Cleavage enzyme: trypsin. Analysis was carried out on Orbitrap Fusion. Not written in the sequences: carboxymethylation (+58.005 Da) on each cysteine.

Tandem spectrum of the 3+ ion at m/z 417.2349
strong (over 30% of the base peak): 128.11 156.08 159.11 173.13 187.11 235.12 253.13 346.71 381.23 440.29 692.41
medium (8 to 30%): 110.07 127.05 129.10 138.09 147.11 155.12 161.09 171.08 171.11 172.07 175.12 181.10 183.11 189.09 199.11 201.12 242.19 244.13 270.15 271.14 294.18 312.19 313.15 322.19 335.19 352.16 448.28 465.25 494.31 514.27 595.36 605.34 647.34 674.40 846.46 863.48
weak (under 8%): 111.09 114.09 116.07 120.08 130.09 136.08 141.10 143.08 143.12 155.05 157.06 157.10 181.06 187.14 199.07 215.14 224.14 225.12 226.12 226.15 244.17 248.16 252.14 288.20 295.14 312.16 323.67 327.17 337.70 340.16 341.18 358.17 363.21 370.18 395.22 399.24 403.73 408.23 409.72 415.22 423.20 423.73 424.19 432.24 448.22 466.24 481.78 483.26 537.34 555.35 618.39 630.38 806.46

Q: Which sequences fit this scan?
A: VTSVGNPTIKPH
Confidence: near certain
Next best: none close

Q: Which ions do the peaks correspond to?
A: y1 = 156.08, y2 = 253.13, y3 = 381.23, y4 = 494.31, y5 = 595.36, y6 = 692.41, y6(2+) = 346.71, y7 = 806.46, y7(2+) = 403.73, y8 = 863.48, y8(2+) = 432.24, y9(2+) = 481.78, b2 = 201.12, y2-18 = 235.12, y3-18 = 363.21, y6-18 = 674.40, y6-18(2+) = 337.70, y7-17(2+) = 395.22, y8-17 = 846.46, y8-17(2+) = 423.73, b2-18 = 183.11, b3-18 = 270.15, a2 = 173.13, int SVG-18 = 226.12, int SVG = 244.13, int VGN = 271.14, int PTI-18 = 294.18, int NPT-18 = 295.14, int PTI = 312.19, int NPT = 313.15, int SVGN = 358.17, int GNPT = 370.18, int PTIK = 440.29, int PTIKP = 537.34, Imm-H = 110.07